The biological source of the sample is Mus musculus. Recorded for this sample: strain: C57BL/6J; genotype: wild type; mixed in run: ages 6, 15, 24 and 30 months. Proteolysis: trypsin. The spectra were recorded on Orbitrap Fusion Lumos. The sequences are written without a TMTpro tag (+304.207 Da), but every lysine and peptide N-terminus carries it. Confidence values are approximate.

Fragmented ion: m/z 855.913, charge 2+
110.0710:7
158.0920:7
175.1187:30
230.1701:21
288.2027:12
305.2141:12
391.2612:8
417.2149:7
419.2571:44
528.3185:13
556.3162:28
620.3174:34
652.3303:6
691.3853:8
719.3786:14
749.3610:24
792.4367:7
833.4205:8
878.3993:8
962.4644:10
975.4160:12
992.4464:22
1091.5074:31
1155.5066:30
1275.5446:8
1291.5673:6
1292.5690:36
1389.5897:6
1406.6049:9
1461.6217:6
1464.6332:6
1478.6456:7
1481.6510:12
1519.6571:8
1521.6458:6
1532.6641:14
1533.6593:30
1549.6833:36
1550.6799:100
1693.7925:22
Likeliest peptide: NHYNEEMSNLR [0.99]
Mods: only the fixed ones
Molecular formula: C65[13C]7H112N20[15N]2O24S
Intensity explained: 59%
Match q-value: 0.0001
Source protein: Desmoplakin (Dsp, E9Q557)
Stretches of unproven order: M7-N9
Peak identities:
110.0710:7 = immonium H
158.0920:7 = y1-NH3
175.1187:30 = y1
230.1701:21 = ?
288.2027:12 = y2
305.2141:12 = cleaved tag
391.2612:8 = a1
417.2149:7 = ?
419.2571:44 = b1
528.3185:13 = a2
556.3162:28 = b2
620.3174:34 = y5
652.3303:6 = ?
691.3853:8 = a3
719.3786:14 = b3
749.3610:24 = y6
792.4367:7 = ?
833.4205:8 = b4
878.3993:8 = y7
962.4644:10 = b5
975.4160:12 = y8-NH3
992.4464:22 = y8
1091.5074:31 = b6
1155.5066:30 = y9
1275.5446:8 = y10-NH3
1291.5673:6 = b8-H2O
1292.5690:36 = y10
1389.5897:6 = ?
1406.6049:9 = b9-NH3
1461.6217:6 = ?
1464.6332:6 = ?
1478.6456:7 = ?
1481.6510:12 = ?
1519.6571:8 = ?
1521.6458:6 = ?
1532.6641:14 = ?
1533.6593:30 = ?
1549.6833:36 = ?
1550.6799:100 = ?
1693.7925:22 = ?